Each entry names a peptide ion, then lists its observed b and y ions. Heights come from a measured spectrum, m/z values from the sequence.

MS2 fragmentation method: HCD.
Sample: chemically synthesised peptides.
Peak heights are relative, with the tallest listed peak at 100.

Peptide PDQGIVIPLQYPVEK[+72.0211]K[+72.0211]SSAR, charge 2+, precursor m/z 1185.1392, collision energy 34
mz[175.12]=53 <y1>
mz[213.09]=21 <b2>
mz[341.15]=55 <b3>
mz[398.17]=52 <b4>
mz[511.25]=62 <b5>
mz[610.32]=58 <b6>
mz[723.40]=11 <b7>
mz[820.45]=12 <y6>
mz[820.46]=12 <b8>
mz[1145.62]=33 <y9>
mz[1308.68]=14 <y10>
mz[1436.74]=12 <y11>
mz[1646.87]=100 <y13>
mz[1759.96]=14 <y14>

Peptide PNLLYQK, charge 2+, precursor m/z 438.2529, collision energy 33
mz[147.11]=45 <y1>
mz[212.10]=100 <b2>
mz[275.17]=34 <y2>
mz[325.19]=68 <b3>
mz[438.23]=77 <y3>
mz[438.27]=24 <b4>
mz[551.32]=37 <y4>
mz[601.33]=6 <b5>
mz[664.40]=29 <y5>
mz[778.45]=46 <y6>

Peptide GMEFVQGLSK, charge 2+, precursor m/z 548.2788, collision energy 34
mz[147.11]=20 <y1>
mz[189.07]=92 <b2>
mz[234.14]=53 <y2>
mz[316.19]=3 <y6(2+)>
mz[318.11]=37 <b3>
mz[347.23]=13 <y3>
mz[404.25]=88 <y4>
mz[465.18]=3 <b4>
mz[532.31]=66 <y5>
mz[631.38]=84 <y6>
mz[778.45]=100 <y7>
mz[907.49]=82 <y8>

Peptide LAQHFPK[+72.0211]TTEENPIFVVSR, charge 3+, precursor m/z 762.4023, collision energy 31
mz[175.12]=84 <y1>
mz[185.13]=16 <b2>
mz[262.15]=43 <y2>
mz[304.18]=1 <y5(2+)>
mz[313.19]=13 <b3>
mz[361.22]=28 <y3>
mz[447.75]=6 <b7(2+)>
mz[460.29]=26 <y4>
mz[466.27]=4 <y8(2+)>
mz[498.27]=22 <b8(2+)>
mz[595.31]=4 <y10(2+)>
mz[597.31]=40 <b5>
mz[607.36]=71 <y5>
mz[677.84]=10 <b11(2+)>
mz[694.37]=13 <b6>
mz[696.36]=10 <y12(2+)>
mz[734.86]=3 <b12(2+)>
mz[796.42]=2 <y13(2+)>
mz[817.49]=100 <y7>
mz[894.48]=45 <b7>
mz[913.46]=2 <b15(2+)>
mz[918.48]=12 <y15(2+)>
mz[931.54]=47 <y8>
mz[995.53]=14 <b8>
mz[1012.53]=2 <b17(2+)>
mz[1060.58]=10 <y9>
mz[1096.58]=2 <b9>
mz[1225.62]=1 <b10>
mz[1290.67]=2 <y11>
mz[1354.66]=6 <b11>
mz[1468.71]=11 <b12>

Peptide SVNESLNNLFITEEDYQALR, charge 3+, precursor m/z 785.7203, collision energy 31
mz[175.12]=100 <y1>
mz[187.11]=4 <b2>
mz[288.20]=42 <y2>
mz[301.15]=8 <b3>
mz[359.24]=18 <y3>
mz[430.19]=3 <b4>
mz[487.30]=8 <y4>
mz[512.24]=6 <y8(2+)>
mz[630.31]=2 <b6>
mz[650.36]=20 <y5>
mz[765.39]=3 <y6>
mz[806.40]=3 <y13(2+)>
mz[858.40]=3 <b8>
mz[894.43]=13 <y7>
mz[1023.47]=15 <y8>
mz[1124.52]=10 <y9>
mz[1134.56]=1 <y19(2+)>
mz[1237.61]=3 <y10>
mz[1384.67]=17 <y11>